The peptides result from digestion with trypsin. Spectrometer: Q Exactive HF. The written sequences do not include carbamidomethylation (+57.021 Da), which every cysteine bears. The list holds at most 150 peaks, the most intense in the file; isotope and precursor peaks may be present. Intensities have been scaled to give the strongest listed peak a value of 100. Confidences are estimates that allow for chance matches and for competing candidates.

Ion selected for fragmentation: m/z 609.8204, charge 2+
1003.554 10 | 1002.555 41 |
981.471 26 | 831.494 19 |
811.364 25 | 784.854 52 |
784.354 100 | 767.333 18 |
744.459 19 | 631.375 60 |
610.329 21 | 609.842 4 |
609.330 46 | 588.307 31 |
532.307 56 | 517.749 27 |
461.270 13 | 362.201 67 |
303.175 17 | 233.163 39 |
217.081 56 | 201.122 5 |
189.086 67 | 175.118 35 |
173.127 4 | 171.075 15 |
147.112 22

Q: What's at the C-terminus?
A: Residue: lysine (K).

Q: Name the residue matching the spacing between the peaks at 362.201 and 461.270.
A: Gap of 99.069 observed, consistent with residue mass 99.068 for valine (V).

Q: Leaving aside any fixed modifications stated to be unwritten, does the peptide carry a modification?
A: The answer is no.

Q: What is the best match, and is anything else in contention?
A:
1. SEGNSLVAVSQK [confident, 99%]

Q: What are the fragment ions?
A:
y1 147.11
internal-SL-CO 173.13
a2 189.09
internal-SL 201.12
b2 217.08
y3 362.20
y4 461.27
y5 532.31
y6 631.38
y7 744.46
y8 831.49
y10 1002.56
y10 13C 1003.55

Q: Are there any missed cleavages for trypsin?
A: No, none.